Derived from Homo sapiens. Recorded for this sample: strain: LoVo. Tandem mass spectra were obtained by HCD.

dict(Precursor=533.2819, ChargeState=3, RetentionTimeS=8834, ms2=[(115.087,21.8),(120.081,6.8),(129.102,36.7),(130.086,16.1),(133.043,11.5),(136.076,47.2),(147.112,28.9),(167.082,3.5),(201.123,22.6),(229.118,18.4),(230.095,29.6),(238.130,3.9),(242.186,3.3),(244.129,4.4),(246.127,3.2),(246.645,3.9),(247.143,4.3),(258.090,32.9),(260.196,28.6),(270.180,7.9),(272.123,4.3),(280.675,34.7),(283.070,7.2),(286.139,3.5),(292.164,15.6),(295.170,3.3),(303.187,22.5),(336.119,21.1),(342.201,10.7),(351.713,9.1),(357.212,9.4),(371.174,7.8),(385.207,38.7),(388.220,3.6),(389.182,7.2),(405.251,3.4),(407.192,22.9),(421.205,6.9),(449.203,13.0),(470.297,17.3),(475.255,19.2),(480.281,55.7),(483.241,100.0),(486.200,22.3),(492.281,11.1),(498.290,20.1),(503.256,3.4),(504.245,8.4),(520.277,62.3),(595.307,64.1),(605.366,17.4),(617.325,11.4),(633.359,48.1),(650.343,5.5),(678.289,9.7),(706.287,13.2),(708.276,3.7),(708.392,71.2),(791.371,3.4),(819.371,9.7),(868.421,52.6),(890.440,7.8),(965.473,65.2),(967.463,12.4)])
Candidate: YKDILPC(cam)LDGYLK
Estimated confidence: almost certain, 99%
Formula: C74H116N16O21S | Monoisotopic mass: 1596.8222 Da | Precursor error: +1.1 ppm | Bonds covered: 10 of 12 | Source protein: DNA-dependent protein kinase catalytic subunit (PRKDC, P78527) | Location: 789-801 | Species: Homo sapiens
Labelled peaks:
147.112  y1
260.196  y2
480.281  y4
595.307  y5
708.392  y6
868.421  y7
965.473  y8
483.241  y8 2+
292.164  b2
407.192  b3
520.277  b4
633.359  b5
890.440  b7
129.102  y1-H2O
130.086  y1-NH3
242.186  y2-H2O
405.251  y3-H2O
389.182  b3-H2O
492.281  a4
605.366  a5
201.123  int. DI-CO
229.118  int. DI
230.095  int. PC(cam)-CO
244.129  int. KD
258.090  int. PC(cam)
286.139  int. LDG
336.119  int. DGY
342.201  int. DIL
357.212  int. KDI
371.174  int. LPC(cam)
449.203  int. LDGY
470.297  int. KDIL
486.200  int. PC(cam)LD
706.287  int. PC(cam)LDGY
133.043  immonium C(cam)
136.076  immonium Y